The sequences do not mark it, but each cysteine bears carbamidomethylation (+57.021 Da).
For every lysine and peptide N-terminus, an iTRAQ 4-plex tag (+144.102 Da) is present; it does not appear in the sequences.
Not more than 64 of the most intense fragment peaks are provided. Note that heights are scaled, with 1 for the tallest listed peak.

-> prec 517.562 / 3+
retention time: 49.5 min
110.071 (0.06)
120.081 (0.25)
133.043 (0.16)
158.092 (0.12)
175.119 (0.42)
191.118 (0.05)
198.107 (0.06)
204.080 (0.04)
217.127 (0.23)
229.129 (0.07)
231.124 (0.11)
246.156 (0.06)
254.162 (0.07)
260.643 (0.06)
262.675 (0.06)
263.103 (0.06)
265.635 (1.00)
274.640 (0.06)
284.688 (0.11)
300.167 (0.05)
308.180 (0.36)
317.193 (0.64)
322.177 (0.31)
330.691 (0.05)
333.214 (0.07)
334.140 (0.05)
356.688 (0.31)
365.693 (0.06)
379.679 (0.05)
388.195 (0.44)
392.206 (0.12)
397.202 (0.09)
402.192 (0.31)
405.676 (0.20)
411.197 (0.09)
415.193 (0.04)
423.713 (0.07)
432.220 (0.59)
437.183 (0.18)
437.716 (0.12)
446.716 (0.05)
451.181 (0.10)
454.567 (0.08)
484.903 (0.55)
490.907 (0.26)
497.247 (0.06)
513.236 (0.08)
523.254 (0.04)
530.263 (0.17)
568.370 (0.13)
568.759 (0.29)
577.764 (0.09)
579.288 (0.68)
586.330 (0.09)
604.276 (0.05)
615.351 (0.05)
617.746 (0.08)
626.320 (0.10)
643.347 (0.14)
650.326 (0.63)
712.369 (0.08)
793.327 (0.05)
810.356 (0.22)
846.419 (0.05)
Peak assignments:
F immonium 120.081
C(cam) immonium 133.043
y1-NH3 158.092
y1 175.119
y2-NH3 229.129
b2++ 231.124
y2 246.156
int. FD 263.103
b3-H3PO4++ 265.635
y3-NH3 300.167
y3 317.193
b4-H3PO4++ 322.177
int. AFD 334.140
b5-H3PO4++ 402.192
y4-NH3 415.193
y4 432.220
b5++ 451.181
parent-H3PO4+++ 484.903
b3-H3PO4 530.263
b8-H3PO4++ 568.759
y5 579.288
b9-H3PO4++ 604.276
b8++ 617.746
b4-H3PO4 643.347
y6 650.326
y7-NH3 793.327
y7 810.356
Candidate peptides:
- RCS[+79.9663]LCAFDAAR	99%
Calculated monoisotopic mass: 1549.6653 Da
Bonds covered: 8 of 10
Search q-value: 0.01
Protein: Keratinocyte-associated protein 3 (KRTCAP3, Q53RY4)
Observed mass: 1549.664 Da
Order not shown by the fragments: R1-C2, S3-L4

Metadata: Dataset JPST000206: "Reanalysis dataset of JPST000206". Sample from Homo sapiens. Experimental condition: strain: HCT116; material: cells; extract: IMAC phosphopeptide enrichment; itraq mix: metastatic clone (116, 117) and non-metastatic parent clone (114, 115). Digestion of the proteins employed trypsin. The instrument used was LTQ Orbitrap Velos.